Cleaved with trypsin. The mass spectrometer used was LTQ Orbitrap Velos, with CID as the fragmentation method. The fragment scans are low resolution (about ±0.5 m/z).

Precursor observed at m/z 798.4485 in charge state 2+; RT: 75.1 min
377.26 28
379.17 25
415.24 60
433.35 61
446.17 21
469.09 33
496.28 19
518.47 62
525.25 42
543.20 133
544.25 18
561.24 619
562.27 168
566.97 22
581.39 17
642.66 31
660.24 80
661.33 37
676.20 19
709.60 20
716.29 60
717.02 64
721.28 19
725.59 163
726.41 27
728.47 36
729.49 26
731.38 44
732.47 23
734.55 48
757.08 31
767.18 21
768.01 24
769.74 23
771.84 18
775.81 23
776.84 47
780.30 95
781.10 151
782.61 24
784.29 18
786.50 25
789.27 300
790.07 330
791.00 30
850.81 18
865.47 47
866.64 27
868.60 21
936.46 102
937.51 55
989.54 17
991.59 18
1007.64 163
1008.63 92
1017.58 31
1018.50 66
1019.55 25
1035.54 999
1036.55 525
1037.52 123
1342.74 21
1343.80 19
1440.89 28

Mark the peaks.
377.26: y3 +TEK
561.24: y5 +PS
660.24: y6 +V
731.38: y7 +A
1342.74: y12
581.39: b5
728.47: b6 +F
865.47: b7 +H
936.46: b8 +A
1035.54: b9 +V
725.59: b13++
446.17: y4-H2O
543.20: y5-H2O
1017.58: b9-H2O
1018.50: b9-NH3
1007.64: a9
789.27: p-H2O++
562.27: y5 isotope
661.33: y6 isotope
732.47: y7 isotope
866.64: b7 isotope
937.51: b8 isotope
1019.55: b9-NH3 isotope
1036.55: b9 isotope
1343.80: y12 isotope

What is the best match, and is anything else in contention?
RPLTLFHAVPSTEK
Probability: 99%

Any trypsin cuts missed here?
None present.